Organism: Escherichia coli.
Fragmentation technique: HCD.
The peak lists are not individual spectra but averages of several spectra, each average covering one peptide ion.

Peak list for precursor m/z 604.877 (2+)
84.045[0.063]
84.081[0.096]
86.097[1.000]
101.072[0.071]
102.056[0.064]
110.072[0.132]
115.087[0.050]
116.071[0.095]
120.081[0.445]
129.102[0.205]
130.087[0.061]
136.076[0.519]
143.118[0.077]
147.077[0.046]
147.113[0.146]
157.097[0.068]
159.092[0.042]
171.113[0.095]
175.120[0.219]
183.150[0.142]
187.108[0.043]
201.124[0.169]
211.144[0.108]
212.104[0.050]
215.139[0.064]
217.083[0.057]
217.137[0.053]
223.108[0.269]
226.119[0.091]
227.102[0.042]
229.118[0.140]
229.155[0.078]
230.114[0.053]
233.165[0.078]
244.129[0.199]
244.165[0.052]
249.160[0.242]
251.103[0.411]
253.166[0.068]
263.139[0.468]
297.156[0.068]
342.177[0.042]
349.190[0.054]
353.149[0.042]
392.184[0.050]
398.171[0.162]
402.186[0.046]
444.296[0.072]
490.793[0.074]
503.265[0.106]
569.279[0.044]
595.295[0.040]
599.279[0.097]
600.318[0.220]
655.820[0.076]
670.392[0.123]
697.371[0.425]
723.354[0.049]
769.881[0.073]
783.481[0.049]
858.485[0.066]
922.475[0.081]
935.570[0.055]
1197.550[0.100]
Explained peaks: 84.045 imm. E-H2O; 86.097 imm. L/I; 102.056 imm. E; 129.102 a2; 157.097 b2; 175.120 y1; 444.296 y4; 670.392 y6; 783.481 y7; 935.570 b9
Peptide: GVLRIPEGLVR
Est. probability: 0.99
Modifications: none
Chemical formula: C54H97N17O14
Theoretical neutral mass: 1207.7401 Da
Bond coverage: 6 of 10
Organism: Escherichia coli
Order not fixed by the main ion series: G1-V2, L3-R4, P6-E7, G8-L9